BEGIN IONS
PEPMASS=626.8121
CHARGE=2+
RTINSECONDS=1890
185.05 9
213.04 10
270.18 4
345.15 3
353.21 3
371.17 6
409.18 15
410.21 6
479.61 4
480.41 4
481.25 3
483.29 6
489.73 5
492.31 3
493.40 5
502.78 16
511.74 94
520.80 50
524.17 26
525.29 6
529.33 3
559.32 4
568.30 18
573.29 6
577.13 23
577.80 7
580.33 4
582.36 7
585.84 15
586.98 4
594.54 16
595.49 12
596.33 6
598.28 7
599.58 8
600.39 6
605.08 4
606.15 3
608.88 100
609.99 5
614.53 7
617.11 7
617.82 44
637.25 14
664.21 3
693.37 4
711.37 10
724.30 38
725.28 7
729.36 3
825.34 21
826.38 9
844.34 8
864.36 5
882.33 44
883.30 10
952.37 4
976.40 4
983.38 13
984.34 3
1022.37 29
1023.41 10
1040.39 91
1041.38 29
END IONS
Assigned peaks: 409.18 -> y3 +SM[Oxidation]R, 524.17 -> y4 +D, 637.25 -> y5 +L, 724.30 -> y6 +S, 825.34 -> y7 +T, 882.33 -> y8 +G, 983.38 -> y9 +T, 492.31 -> y9++, 1040.39 -> y10 +G, 520.80 -> y10++, 577.13 -> y11++ +I, 213.04 -> b2 +VI, 270.18 -> b3 +G, 371.17 -> b4 +T, 529.33 -> b6 +GT, 729.36 -> b8 +SL, 844.34 -> b9 +D, 864.36 -> y8-H2O, 1022.37 -> y10-H2O, 511.74 -> y10-H2O++, 568.30 -> y11-H2O++, 353.21 -> b4-H2O, 598.28 -> b7-H2O, 711.37 -> b8-H2O, 185.05 -> a2, 617.82 -> parent-H2O++, 525.29 -> y4 iso1, 725.28 -> y6 iso1, 883.30 -> y8 iso1, 984.34 -> y9 iso1, 1041.38 -> y10 iso1
Ranked matches:
1. VIGTGTSLDSM[Oxidation]R (prob. 99%)
Intensity explained: 68% | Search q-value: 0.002 | Order not fixed by the main ion series: S10-R12

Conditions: Digestion: trypsin. Acquisition: CID on LTQ Orbitrap Velos. Fragments were measured at unit resolution, so match them within 0.5 m/z.